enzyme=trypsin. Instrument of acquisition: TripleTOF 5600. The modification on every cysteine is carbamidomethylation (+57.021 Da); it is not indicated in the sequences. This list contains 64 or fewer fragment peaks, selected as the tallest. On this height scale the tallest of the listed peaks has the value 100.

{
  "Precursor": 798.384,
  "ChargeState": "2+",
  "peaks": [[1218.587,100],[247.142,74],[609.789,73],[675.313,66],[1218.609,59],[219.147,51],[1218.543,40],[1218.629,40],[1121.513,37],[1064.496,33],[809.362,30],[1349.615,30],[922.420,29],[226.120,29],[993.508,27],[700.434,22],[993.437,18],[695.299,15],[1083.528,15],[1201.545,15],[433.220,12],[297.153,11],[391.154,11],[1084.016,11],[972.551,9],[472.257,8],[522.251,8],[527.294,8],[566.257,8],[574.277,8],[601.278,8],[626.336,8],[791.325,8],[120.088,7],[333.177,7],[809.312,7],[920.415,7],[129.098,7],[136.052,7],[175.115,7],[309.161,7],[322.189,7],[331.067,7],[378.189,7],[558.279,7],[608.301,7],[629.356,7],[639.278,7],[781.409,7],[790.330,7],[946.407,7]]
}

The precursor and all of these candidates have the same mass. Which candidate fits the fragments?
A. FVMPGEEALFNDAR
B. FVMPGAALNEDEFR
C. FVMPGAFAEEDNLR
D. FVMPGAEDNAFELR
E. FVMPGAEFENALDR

FVMPGAALNEDEFR, listed as B. Tally of matched b and y ions: 9 for A, 12 for B, 8 for C, 8 for D and 8 for E.

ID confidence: confident, 99%
Interpreted peaks:
219.147,a2
226.120,PGA internal
247.142,b2
297.153,PGAA internal
322.189,y2
378.189,b3
433.220,y3-H2O
566.257,y4
601.278,y11-NH3^2
609.789,y11^2
675.313,y12^2
695.299,y5
791.325,y6-H2O
922.420,y7
1064.496,y9
1121.513,y10
1201.545,y11-NH3
1218.587,y11
1349.615,y12